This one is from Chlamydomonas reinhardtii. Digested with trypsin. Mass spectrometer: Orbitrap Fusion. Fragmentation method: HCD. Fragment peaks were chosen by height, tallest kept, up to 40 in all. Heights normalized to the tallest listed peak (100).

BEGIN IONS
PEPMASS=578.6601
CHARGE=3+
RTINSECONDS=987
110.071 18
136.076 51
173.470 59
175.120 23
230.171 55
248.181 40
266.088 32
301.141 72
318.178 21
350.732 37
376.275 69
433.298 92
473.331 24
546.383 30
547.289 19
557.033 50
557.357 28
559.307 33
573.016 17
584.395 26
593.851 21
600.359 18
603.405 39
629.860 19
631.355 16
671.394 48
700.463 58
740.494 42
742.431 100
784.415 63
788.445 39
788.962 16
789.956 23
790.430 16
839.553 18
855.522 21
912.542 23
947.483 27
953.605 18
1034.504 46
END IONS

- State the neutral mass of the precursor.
  1732.958 Da, where the mass equals 3 times (m/z − 1.00728).

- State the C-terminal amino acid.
  Lysine (K)

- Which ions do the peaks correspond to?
  136.08,imm. Y
230.17,cleaved tag
350.73,y5++
376.28,y1
433.30,y2
546.38,y3
559.31,b4
603.41,y4
700.46,y5
784.42,b7
947.48,b8
1034.50,b9

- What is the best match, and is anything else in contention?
  [TMT6plex]-NGTGPAGYSPGIGK[TMT6plex] (very high)

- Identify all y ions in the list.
  y1, y2, y3, y4 and y5.